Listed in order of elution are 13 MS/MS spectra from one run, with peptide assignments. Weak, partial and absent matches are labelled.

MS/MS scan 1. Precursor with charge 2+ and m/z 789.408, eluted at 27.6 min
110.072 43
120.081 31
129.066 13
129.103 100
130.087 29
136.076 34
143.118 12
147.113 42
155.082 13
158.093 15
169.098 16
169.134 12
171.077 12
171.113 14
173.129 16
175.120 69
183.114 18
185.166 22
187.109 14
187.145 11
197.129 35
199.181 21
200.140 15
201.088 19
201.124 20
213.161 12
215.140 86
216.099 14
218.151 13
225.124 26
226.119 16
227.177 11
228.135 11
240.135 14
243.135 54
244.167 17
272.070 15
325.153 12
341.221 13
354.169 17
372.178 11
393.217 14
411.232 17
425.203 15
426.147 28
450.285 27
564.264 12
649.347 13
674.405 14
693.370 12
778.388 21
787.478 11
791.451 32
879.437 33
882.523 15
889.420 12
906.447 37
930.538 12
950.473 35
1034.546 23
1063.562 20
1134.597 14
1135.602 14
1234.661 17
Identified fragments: 175.12 -> y1, 450.29 -> y3, 693.37 -> y5, 879.44 -> y7, 950.47 -> y8, 1063.56 -> y9, 1134.60 -> y10, 243.14 -> b2, 372.18 -> b3, 158.09 -> y1-17, 225.12 -> b2-18, 354.17 -> b3-18, 425.20 -> b4-18, 215.14 -> a2, 120.08 -> immonium F, 1135.60 -> y10 isotope
Suggested sequence: ELEAALAGEQDKFR picked at isotope +1
ID confidence: confident, 99%
Formula: C68H109N19O24
Cleavages seen: 9 of 13
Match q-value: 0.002
Organism: Cavia porcellus
Observed mass: 1576.801 Da (M+1 peak)
Residues the ladder does not order: E1-L2, G8-E9, Q10-D11, K12-F13

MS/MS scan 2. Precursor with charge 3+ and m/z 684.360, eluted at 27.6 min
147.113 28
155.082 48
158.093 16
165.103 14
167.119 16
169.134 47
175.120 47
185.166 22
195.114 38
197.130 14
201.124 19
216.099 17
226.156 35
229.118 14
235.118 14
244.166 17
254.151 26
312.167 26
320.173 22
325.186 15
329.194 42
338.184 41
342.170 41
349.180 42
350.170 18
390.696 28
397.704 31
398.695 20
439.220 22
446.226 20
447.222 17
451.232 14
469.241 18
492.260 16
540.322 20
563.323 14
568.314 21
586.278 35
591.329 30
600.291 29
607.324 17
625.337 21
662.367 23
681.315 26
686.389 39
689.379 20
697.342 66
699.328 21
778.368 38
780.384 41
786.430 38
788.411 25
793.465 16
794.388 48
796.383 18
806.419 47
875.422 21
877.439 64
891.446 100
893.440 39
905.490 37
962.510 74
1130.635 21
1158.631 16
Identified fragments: 175.12 -> y1, 329.19 -> y3, 165.10 -> y3^2, 586.28 -> y5, 699.33 -> y6, 350.17 -> y6^2, 796.38 -> y7, 398.70 -> y7^2, 893.44 -> y8, 447.22 -> y8^2, 201.12 -> b2, 338.18 -> b3, 492.26 -> b5, 591.33 -> b6, 662.37 -> b7, 806.42 -> b9, 905.49 -> b10, 962.51 -> b11, 1158.63 -> b13, 158.09 -> y1-17, 312.17 -> y3-17, 320.17 -> b3-18, 788.41 -> b9-18, 1130.64 -> a13, 216.10 -> internal ASG, 254.15 -> internal PGV, 469.24 -> internal PGVASG
Suggested sequence: VTHPGVASGVGPVPPP[Oxidation]PC[Carbamidomethyl]PGR
ID confidence: likely, 65%
Observed mass: 2050.058 Da

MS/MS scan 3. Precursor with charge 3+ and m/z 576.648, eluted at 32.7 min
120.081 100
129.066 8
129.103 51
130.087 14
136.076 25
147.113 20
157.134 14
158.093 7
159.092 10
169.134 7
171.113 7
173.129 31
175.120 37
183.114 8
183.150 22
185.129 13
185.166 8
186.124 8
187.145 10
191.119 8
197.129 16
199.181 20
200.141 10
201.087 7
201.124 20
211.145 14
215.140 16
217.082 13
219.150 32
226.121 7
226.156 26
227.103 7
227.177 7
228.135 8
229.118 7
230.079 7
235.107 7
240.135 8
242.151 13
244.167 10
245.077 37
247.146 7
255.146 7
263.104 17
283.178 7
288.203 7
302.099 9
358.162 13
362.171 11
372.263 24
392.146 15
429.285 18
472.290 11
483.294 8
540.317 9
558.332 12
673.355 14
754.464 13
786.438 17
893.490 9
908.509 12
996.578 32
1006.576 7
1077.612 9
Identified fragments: 147.11 -> y1, 372.26 -> y3, 558.33 -> y4, 673.36 -> y5, 786.44 -> y6, 996.58 -> y8, 247.15 -> b2, 362.17 -> b3, 129.10 -> y1-18, 130.09 -> y1-17, 540.32 -> y4-18, 219.15 -> a2, 358.16 -> internal DEL, 392.15 -> internal FDE, 120.08 -> immonium F
Suggested sequence: VFDELQPLIDE[Carbamidomethyl]PKK
ID confidence: possible, 55%
Other contenders: VFDELQPLIDEPK[Carbamidomethyl]K, unlikely, 15%
Too few site-determining ions to place the modification firmly.
Observed mass: 1726.922 Da

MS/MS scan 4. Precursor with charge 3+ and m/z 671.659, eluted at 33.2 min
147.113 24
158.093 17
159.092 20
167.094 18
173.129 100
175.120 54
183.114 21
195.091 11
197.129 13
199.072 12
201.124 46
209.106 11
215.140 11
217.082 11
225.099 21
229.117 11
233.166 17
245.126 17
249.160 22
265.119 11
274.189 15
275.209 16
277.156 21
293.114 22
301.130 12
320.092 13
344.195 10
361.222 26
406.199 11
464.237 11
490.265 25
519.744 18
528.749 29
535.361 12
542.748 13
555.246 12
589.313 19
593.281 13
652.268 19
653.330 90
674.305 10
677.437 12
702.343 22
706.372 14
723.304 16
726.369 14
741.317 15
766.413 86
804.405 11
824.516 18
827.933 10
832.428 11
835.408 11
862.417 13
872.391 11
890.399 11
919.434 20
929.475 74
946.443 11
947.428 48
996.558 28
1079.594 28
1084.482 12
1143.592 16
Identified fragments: 175.12 -> y1, 361.22 -> y3, 490.27 -> y4, 653.33 -> y5, 766.41 -> y6, 929.48 -> y7, 827.93 -> y13^2, 890.40 -> b7, 947.43 -> b8, 1084.48 -> b9, 542.75 -> b9^2, 158.09 -> y1-17, 245.13 -> y2-17, 344.20 -> y3-17, 872.39 -> b7-18, 862.42 -> a7, 919.43 -> a8, 406.20 -> internal LYE
Suggested sequence: ENN[Deamidated]DRFIGHYLYEVSR
ID confidence: possible, 50%
Other contenders: EN[Deamidated]NDRFIGHYLYEVSR, possible, 50%
Too few site-determining ions to place the modification firmly.
Organism: Cavia porcellus
Observed mass: 2011.955 Da

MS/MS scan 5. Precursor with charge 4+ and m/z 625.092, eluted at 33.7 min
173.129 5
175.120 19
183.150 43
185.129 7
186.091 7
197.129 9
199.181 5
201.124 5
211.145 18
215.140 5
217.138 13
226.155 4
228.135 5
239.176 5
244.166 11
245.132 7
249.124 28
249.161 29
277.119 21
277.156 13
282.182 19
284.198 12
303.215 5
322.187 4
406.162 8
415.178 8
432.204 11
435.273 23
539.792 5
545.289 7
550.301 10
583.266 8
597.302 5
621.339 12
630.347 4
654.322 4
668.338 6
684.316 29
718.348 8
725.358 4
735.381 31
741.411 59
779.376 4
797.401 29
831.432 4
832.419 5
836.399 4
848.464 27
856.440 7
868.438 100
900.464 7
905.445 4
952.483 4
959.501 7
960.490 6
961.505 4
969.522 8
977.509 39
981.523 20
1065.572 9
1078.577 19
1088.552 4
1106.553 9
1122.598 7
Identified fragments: 244.17 -> y2, 654.32 -> y5, 725.36 -> y6, 952.48 -> y8, 1065.57 -> y9, 1122.60 -> y10, 900.46 -> y17^2, 284.20 -> b3, 226.16 -> y2-18, 836.40 -> y7-17
Suggested sequence: VALMLGIGTEGPHVGLVQASEH[Carbamidomethyl]PK
ID confidence: unlikely, 25%
Other contenders: VALMLGIGTEGPHVGLVQASE[Carbamidomethyl]HPK, unlikely, 10%
Too few site-determining ions to place the modification firmly.
Observed mass: 2496.339 Da

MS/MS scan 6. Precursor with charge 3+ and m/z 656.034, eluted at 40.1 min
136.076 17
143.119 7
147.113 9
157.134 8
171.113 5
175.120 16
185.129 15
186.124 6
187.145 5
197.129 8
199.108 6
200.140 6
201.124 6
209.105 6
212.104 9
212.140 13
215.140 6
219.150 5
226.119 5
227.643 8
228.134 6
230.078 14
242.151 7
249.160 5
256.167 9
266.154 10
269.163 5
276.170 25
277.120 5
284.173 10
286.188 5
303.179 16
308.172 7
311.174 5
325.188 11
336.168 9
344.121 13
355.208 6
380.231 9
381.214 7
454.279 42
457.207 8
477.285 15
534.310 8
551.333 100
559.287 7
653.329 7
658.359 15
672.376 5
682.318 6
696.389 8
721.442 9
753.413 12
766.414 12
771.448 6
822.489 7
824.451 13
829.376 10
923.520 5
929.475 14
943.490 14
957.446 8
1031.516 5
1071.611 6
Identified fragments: 147.11 -> y1, 284.17 -> y2, 355.21 -> y3, 696.39 -> y6, 753.41 -> y7, 824.45 -> y8, 923.52 -> y9, 197.13 -> b2, 311.17 -> b3, 658.36 -> b6, 771.45 -> b7, 943.49 -> b9, 136.08 -> immonium Y
Suggested sequence: VPNIYAIGDVVAGPMLAHK picked at isotope +1
ID confidence: confident, 99%
Formula: C90H145N23O24S
Cleavages seen: 12 of 18
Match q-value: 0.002
Organism: Cavia porcellus
Observed mass: 1965.080 Da (M+1 peak)
Residues the ladder does not order: V1-P2, I4-A6, G8-D9, P14-L16

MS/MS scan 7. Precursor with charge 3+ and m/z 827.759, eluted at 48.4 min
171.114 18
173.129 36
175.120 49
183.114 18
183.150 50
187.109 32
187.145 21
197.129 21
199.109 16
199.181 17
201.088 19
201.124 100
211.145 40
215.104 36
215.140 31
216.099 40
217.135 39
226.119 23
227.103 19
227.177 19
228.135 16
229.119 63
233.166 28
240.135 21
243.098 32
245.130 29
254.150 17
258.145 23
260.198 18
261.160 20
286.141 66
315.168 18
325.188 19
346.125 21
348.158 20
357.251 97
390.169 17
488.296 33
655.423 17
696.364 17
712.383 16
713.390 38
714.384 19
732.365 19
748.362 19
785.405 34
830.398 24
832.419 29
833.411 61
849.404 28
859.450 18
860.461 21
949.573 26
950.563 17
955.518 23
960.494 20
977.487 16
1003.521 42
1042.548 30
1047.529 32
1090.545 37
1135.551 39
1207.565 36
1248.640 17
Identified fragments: 260.20 -> y2, 357.25 -> y3, 748.36 -> y6, 849.40 -> y7, 229.12 -> b2, 286.14 -> b3, 713.39 -> b7, 860.46 -> b8, 785.41 -> y7-64, 955.52 -> y9-64, 1042.55 -> y10-64, 696.36 -> b7-17, 201.12 -> a2, 258.15 -> a3, 216.10 -> internal SGA, 315.17 -> internal TNV, 346.13 -> internal TED
Suggested sequence: DLGITNVFSGAADLSGITEDM[Oxidation]PLK picked at isotope +1
ID confidence: probable, 90%
Formula: C107H174N26O39S
Cleavages seen: 8 of 23
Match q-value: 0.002
Organism: Cavia porcellus
Observed mass: 2480.255 Da (M+1 peak)
Residues the ladder does not order: D1-L2, I4-V7, S9-I17, E19-M21, L23-K24

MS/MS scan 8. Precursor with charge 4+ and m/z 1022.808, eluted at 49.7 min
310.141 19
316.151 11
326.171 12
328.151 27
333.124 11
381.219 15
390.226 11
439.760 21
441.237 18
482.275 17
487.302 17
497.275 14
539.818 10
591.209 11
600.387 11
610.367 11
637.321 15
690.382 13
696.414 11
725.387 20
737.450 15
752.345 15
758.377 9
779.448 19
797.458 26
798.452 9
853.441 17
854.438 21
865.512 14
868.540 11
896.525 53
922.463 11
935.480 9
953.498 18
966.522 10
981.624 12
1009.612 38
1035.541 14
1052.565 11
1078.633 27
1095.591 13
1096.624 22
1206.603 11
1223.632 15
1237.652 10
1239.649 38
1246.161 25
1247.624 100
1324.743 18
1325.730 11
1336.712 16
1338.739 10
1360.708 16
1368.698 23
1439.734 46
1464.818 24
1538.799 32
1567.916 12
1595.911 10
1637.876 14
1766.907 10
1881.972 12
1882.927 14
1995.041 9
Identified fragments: 487.30 -> y4, 600.39 -> y5, 737.45 -> y6, 865.51 -> y7, 1095.59 -> y9, 1239.65 -> y11, 1368.70 -> y12, 1439.73 -> y13, 1538.80 -> y14, 1637.88 -> y15, 1766.91 -> y16, 1881.97 -> y17, 1995.04 -> y18, 1246.16 -> y23^2, 482.28 -> b4, 696.41 -> b6, 797.46 -> b7, 896.53 -> b8, 1009.61 -> b9, 1324.74 -> b12, 1595.91 -> b15, 798.45 -> b15^2, 1237.65 -> y23-17^2, 779.45 -> b7-18, 390.23 -> b7-18^2, 439.76 -> b8-18^2, 1078.63 -> b10-18, 539.82 -> b10-18^2, 1464.82 -> b14-18, 1567.92 -> a15, 316.15 -> internal SLD, 326.17 -> internal LPD, 497.28 -> internal PGTLQ
Suggested sequence: RLPDLTTVISLDASLPGTLQLDEVVAEGSTEQHLAQLR picked at isotope +2
ID confidence: confident, 98%
Formula: C177H297N49O61
Cleavages seen: 20 of 37
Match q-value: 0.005
Organism: Cavia porcellus
Observed mass: 4087.203 Da (M+2 peak)
Residues the ladder does not order: R1-D4, L5-T6, S10-D12, A13-L15, P16-Q20, G28-S29, T30-E31, A35-R38

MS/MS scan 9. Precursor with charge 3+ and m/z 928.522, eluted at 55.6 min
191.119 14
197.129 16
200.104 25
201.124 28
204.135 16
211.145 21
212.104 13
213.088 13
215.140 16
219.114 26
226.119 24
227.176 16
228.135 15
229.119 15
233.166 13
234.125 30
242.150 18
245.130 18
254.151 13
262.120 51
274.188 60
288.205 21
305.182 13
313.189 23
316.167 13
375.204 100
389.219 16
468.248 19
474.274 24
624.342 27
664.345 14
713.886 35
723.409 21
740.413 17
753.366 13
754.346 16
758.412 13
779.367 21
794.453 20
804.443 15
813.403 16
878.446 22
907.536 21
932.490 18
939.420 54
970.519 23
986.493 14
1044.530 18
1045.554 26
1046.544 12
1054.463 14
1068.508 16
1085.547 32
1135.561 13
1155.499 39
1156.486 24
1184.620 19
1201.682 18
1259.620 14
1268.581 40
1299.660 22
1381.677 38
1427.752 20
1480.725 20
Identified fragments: 305.18 -> y3, 468.25 -> y4, 624.34 -> y6, 723.41 -> y7, 794.45 -> y8, 907.54 -> y9, 219.11 -> b2, 201.12 -> y2-17, 389.22 -> y8-17^2, 1044.53 -> b9-18, 191.12 -> a2
Suggested sequence: AFVTDWDKVTGTVAGLTLLAVGVYSAK picked at isotope +1
ID confidence: probable, 85%
Formula: C129H204N30O38
Cleavages seen: 7 of 26
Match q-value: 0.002
Organism: Cavia porcellus
Observed mass: 2782.544 Da (M+1 peak)
Residues the ladder does not order: A1-F2, V3-L18, G22-V23, S25-K27

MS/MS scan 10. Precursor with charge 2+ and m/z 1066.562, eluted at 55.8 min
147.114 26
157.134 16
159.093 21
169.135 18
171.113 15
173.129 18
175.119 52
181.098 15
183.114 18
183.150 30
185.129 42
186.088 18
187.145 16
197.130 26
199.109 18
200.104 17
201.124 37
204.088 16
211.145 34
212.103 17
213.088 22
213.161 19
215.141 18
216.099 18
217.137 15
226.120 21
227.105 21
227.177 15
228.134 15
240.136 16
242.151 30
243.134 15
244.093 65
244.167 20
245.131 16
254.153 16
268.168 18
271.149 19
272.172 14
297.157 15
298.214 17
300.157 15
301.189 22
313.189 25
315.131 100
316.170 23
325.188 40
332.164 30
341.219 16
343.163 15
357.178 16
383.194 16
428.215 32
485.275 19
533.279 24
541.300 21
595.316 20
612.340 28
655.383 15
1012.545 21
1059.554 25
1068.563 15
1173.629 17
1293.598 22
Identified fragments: 147.11 -> y1, 1293.60 -> y11, 244.09 -> b2, 315.13 -> b3, 428.22 -> b4, 541.30 -> b5, 612.34 -> b6, 595.32 -> b6-17, 216.10 -> a2, 298.21 -> internal ALI
Suggested sequence: NEALIALLSEGEELEELMK picked at isotope +1
ID confidence: possible, 50%
Observed mass: 2131.109 Da (M+1 peak)

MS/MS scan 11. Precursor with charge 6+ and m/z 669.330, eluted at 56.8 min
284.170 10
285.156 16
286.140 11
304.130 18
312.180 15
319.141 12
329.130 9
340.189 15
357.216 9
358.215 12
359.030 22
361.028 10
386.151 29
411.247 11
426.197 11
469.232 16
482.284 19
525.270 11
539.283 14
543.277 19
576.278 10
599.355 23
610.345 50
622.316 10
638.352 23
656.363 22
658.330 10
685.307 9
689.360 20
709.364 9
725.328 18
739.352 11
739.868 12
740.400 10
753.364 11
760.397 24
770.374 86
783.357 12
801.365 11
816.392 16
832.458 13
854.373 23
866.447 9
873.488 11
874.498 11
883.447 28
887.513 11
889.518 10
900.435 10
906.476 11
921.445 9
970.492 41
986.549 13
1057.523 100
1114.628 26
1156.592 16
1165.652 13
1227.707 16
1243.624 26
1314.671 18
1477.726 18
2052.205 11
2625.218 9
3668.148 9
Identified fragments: 312.18 -> y2, 411.25 -> y3, 482.28 -> y4, 610.35 -> y6, 770.37 -> y7, 970.49 -> y9, 1057.52 -> y10, 1156.59 -> y11, 1243.62 -> y12, 622.32 -> y12^2, 1314.67 -> y13, 1477.73 -> y14, 543.28 -> b5, 656.36 -> b6, 816.39 -> b7, 426.20 -> b4-18, 525.27 -> b5-18, 638.35 -> b6-18, 285.16 -> internal GNI, 286.14 -> internal ADV, 319.14 -> internal FGN, 329.13 -> internal C[Carbamidomethyl]PA, 340.19 -> internal PLE, 386.15 -> internal C[Carbamidomethyl]PAG, 469.23 -> internal PLEE
Suggested sequence: EKADVLC[Carbamidomethyl]PAGC[Carbamidomethyl]PLEEFSVFGNIVYASVSSIC[Carbamidomethyl]GAAVHR picked at isotope +1
ID confidence: possible, 50%
Other contenders: EKADVLC[Carbamidomethyl]PAGC[Carbamidomethyl]PLEEFSVFGN[Deamidated]IVYASVSSIC[Carbamidomethyl]GAAVHR, possible, 40%
The extra dalton could be deamidation or an isotope peak.
Organism: Cavia porcellus
Observed mass: 4009.936 Da (M+1 peak)

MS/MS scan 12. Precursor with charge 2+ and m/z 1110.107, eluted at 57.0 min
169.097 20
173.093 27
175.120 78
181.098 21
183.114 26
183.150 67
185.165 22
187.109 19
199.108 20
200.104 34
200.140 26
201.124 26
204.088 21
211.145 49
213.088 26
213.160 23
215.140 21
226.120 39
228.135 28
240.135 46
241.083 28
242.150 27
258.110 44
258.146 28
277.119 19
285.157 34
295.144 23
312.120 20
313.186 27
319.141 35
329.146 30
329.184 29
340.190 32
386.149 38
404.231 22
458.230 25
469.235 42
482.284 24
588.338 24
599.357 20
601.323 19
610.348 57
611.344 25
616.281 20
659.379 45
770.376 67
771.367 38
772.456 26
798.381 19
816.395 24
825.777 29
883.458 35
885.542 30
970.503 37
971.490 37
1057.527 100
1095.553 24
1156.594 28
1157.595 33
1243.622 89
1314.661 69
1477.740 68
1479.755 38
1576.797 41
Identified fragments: 588.34 -> y5, 659.38 -> y6, 772.46 -> y7, 885.54 -> y8, 173.09 -> b2, 200.14 -> y2-18, 201.12 -> y2-17, 329.18 -> y3-18, 458.23 -> y4-17
Suggested sequence: TAQEADVSLTAFVLIALQEAK picked at isotope +1
ID confidence: possible, 45%
Other contenders: TAQ[Deamidated]EADVSLTAFVLIALQEAK, unlikely, 35%
The extra dalton could be deamidation or an isotope peak.
Observed mass: 2218.199 Da (M+1 peak)

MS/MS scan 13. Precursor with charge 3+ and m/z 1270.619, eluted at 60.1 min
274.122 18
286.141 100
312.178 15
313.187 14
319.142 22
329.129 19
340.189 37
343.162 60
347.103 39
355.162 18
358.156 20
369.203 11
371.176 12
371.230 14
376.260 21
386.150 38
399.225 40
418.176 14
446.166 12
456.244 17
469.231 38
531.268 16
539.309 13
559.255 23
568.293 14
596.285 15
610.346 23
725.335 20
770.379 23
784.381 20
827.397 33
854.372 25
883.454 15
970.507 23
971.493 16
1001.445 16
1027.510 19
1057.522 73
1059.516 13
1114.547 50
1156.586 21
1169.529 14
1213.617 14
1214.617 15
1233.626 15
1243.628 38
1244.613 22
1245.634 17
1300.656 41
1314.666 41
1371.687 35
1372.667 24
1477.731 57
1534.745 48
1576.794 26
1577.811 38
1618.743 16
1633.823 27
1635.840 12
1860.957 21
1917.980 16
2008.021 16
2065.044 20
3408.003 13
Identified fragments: 369.20 -> y2, 539.31 -> y4, 610.35 -> y5, 827.40 -> y7, 1027.51 -> y9, 1114.55 -> y10, 1213.62 -> y11, 1300.66 -> y12, 1371.69 -> y13, 1534.75 -> y14, 1633.82 -> y15, 1860.96 -> y17, 1917.98 -> y18, 2065.04 -> y19, 286.14 -> b3, 399.23 -> b4, 559.26 -> b5, 784.38 -> b8, 371.23 -> a4, 319.14 -> internal FGN, 329.13 -> internal C[Carbamidomethyl]PA, 340.19 -> internal PLE, 371.18 -> internal LC[Carbamidomethyl]P, 386.15 -> internal C[Carbamidomethyl]PAG, 418.18 -> internal SIC[Carbamidomethyl]G, 469.23 -> internal PLEE, 1214.62 -> y11 isotope
Suggested sequence: ADVLC[Carbamidomethyl]PAGC[Carbamidomethyl]PLEEFSVFGNIVYASVSSIC[Carbamidomethyl]GAAVH[Carbamidomethyl]R
ID confidence: possible, 50%
Observed mass: 3808.835 Da

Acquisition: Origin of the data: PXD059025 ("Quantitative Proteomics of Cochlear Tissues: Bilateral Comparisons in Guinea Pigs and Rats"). The study's record names Rattus norvegicus and Cavia porcellus. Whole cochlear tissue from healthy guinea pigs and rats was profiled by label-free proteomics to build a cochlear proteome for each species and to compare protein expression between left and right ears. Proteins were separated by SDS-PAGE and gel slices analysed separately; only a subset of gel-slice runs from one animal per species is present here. The sample: run type: fraction series; material: cochlea (whole tissue); health: healthy; extract: SDS-PAGE in-gel trypsin digest; fraction: gel slice 4. The sample was digested using trypsin. Instrument = Q Exactive; fragmentation = HCD.